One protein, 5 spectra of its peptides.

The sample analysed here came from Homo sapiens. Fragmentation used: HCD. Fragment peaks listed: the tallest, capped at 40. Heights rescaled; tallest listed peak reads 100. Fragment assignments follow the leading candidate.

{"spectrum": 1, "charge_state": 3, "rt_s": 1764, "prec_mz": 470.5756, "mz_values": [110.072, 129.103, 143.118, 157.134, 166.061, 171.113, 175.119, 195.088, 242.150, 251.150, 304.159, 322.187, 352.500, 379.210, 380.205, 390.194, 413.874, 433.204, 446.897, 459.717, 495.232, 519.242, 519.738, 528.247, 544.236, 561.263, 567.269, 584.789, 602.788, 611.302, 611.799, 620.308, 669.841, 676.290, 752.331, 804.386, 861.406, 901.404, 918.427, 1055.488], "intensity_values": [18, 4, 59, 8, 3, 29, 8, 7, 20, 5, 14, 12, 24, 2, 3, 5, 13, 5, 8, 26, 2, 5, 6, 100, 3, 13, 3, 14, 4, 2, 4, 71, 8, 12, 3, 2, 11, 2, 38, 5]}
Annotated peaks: y9^2+ at 528.247, y11^2+ at 620.308, a2 at 143.118, y8 at 918.427, b2 at 171.113, y8^2+ at 459.717, b3 at 242.150, Imm-H at 110.072, y10^2+ at 584.789, y2 at 304.159, y4 at 561.263, y11^3+ at 413.874, internal AIH at 322.187, y5 at 676.290, y7 at 861.406, y12^2+ at 669.841, y12^3+ at 446.897, y1 at 175.119, internal HG at 195.088, y9-17^2+ at 519.738, y9-18^2+ at 519.242, y10^3+ at 390.194, y9 at 1055.488, internal IH at 251.150, y3 at 433.204, y11-17^2+ at 611.799, y4-17 at 544.236, internal HGGK at 380.205, internal AIHG at 379.210, y6 at 804.386, y8-17 at 901.404, y11-18^2+ at 611.302
Peptide matches:
1. AVAIHGGKDQEER (0.99)

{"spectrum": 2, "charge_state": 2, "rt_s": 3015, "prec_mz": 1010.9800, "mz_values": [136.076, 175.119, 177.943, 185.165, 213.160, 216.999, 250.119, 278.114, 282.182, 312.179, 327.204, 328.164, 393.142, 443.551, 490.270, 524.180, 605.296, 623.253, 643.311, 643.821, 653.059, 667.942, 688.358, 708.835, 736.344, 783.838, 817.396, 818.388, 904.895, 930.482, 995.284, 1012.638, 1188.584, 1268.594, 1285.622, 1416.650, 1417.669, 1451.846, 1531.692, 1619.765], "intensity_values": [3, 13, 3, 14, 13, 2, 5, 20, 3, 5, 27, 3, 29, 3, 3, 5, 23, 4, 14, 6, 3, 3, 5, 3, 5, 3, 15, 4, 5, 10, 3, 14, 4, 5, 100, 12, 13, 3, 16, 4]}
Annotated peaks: y10 at 1285.622, internal NYD at 393.142, b3 at 327.204, b5 at 605.296, internal NY at 278.114, y12 at 1531.692, y6 at 817.396, y10^2+ at 643.311, a2 at 185.165, y1 at 175.119, b2 at 213.160, y11 at 1416.650, y7 at 930.482, y2 at 312.179, b6 at 736.344, y10-17 at 1268.594, internal NY-28 at 250.119, y14^2+ at 904.895, y5 at 688.358, internal NYDM at 524.180, y9 at 1188.584, y11^2+ at 708.835, b4 at 490.270, Imm-Y at 136.076
Peptide matches:
1. VINYDMPEEIENYVHR (0.99)

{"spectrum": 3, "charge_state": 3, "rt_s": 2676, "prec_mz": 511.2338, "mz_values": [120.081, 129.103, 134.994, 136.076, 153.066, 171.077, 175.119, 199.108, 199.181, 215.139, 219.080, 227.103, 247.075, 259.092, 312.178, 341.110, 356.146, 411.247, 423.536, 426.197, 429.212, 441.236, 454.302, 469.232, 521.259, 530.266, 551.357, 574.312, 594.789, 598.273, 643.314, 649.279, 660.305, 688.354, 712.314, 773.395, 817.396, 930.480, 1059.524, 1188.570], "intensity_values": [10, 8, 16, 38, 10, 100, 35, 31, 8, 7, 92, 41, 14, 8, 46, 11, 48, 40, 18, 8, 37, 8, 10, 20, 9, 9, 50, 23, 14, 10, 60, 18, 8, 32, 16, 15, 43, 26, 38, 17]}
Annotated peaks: a2 at 219.080, y10^2+ at 643.314, internal PEE at 356.146, y2 at 312.178, y6 at 817.396, internal PE at 227.103, y3 at 411.247, Imm-Y at 136.076, y8 at 1059.524, y10^3+ at 429.212, y1 at 175.119, y5 at 688.354, internal PE-28 at 199.108, y7 at 930.480, y4 at 574.312, internal PEEI at 469.232, y9 at 1188.570, internal PEEIEN at 712.314, y9^2+ at 594.789, b2 at 247.075, internal PEEIE at 598.273, y8^2+ at 530.266, y8-18^2+ at 521.259, internal EE at 259.092
Peptide matches:
1. DMPEEIENYVHR (0.99)

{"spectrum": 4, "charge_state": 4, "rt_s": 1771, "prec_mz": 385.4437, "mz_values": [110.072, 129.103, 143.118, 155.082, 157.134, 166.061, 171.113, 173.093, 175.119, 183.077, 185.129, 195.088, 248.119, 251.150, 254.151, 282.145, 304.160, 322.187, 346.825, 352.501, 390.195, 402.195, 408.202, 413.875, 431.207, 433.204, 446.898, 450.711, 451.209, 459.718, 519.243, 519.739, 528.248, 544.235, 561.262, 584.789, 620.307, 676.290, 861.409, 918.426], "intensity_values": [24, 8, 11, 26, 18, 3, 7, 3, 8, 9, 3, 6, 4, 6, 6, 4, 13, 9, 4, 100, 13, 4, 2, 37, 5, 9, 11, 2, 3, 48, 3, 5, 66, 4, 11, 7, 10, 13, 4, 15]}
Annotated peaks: y9^3+ at 352.501, y9^2+ at 528.248, y8^2+ at 459.718, y11^3+ at 413.875, Imm-H at 110.072, internal AI-28 at 157.134, y8 at 918.426, y2 at 304.160, y10^3+ at 390.195, y5 at 676.290, y12^3+ at 446.898, internal AV-28 at 143.118, y4 at 561.262, y11^2+ at 620.307, y3 at 433.204, internal AIH at 322.187, b2-18 at 183.077, y1 at 175.119, y10^2+ at 584.789, internal AV at 171.113, internal HG at 195.088, internal IH at 251.150, y7^2+ at 431.207, y9-17^2+ at 519.739, y4-17 at 544.235, y7 at 861.409, b3-18 at 282.145, y8-17^2+ at 451.209, a2 at 173.093, y9-18^2+ at 519.243, internal AI at 185.129, y8-18^2+ at 450.711
Peptide matches:
1. EAVAIHGGKDQEER (0.99)

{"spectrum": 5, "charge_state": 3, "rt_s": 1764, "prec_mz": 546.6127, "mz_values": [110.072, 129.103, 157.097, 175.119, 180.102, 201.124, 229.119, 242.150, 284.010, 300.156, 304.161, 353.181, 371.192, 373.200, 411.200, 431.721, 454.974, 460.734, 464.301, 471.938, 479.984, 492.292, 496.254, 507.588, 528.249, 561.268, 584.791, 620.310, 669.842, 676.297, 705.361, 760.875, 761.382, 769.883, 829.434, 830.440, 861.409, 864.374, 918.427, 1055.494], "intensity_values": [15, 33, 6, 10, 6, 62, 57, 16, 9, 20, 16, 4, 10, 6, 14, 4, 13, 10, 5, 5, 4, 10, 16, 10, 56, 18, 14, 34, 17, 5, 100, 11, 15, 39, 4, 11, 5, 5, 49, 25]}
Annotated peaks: y13^2+ at 705.361, a2 at 201.124, b2 at 229.119, y9^2+ at 528.249, y8 at 918.427, y14^2+ at 769.883, y11^2+ at 620.310, y9 at 1055.494, b3 at 300.156, y4 at 561.268, y12^2+ at 669.842, y2 at 304.161, internal AVA at 242.150, y14-18^2+ isotope at 761.382, Imm-H at 110.072, y10^2+ at 584.791, y14-18^2+ at 760.875, y1 at 175.119, internal EAVA at 371.192, y7 at 861.409, y5 at 676.297
Peptide matches:
1. VEAVAIHGGKDQEER (0.99)

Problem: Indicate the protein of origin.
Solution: Probable ATP-dependent RNA helicase DDX41 (DDX41, Q9UJV9).

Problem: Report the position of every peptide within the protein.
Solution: VEAVAIHGGKDQEER (457-471), EAVAIHGGKDQEER (458-471), AVAIHGGKDQEER (459-471), VINYDMPEEIENYVHR (504-519), DMPEEIENYVHR (508-519).

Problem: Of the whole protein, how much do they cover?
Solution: Covered: 31 of 622 residues = 5%.